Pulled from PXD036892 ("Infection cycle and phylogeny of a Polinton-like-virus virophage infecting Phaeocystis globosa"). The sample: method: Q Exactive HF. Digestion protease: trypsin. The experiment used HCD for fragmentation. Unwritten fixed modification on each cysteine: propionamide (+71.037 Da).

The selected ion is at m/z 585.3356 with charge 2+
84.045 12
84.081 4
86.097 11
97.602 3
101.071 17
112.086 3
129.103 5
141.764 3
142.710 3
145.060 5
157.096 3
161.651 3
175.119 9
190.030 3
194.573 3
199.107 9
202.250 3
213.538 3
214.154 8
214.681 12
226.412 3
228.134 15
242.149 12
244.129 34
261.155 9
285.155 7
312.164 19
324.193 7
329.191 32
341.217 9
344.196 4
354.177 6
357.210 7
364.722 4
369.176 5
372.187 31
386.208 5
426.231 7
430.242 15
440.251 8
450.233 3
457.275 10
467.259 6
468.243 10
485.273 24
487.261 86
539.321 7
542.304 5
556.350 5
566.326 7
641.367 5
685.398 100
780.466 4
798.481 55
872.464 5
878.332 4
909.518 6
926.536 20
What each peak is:
- 175.119: y1
- 329.191: y3
- 430.242: y4
- 487.261: y5
- 685.398: y7
- 798.481: y8
- 926.536: y9
- 145.060: b2
- 244.129: b3
- 372.187: b4
- 485.273: b5
- 312.164: y3-NH3
- 285.155: y6-NH3^2+
- 780.466: y8-H2O
- 909.518: y9-NH3
- 354.177: b4-H2O
- 467.259: b5-H2O
- 468.243: b5-NH3
- 566.326: b6-H2O
- 457.275: a5
- 129.103: internal GV-CO
- 157.096: internal GV
- 199.107: internal TP
- 214.154: internal QL-CO
- 228.134: internal VQ
- 242.149: internal QL
- 341.217: internal VQL
- 357.210: internal VVGT
- 84.045: Q-NH3 immonium
- 86.097: L/I immonium
- 101.071: Q immonium
- 112.086: R-NH3 immonium
Rank 1: SGVQLVVGTPGR
Reliability: 99%
Mods: none
Backbone bonds with an ion: 8 of 11
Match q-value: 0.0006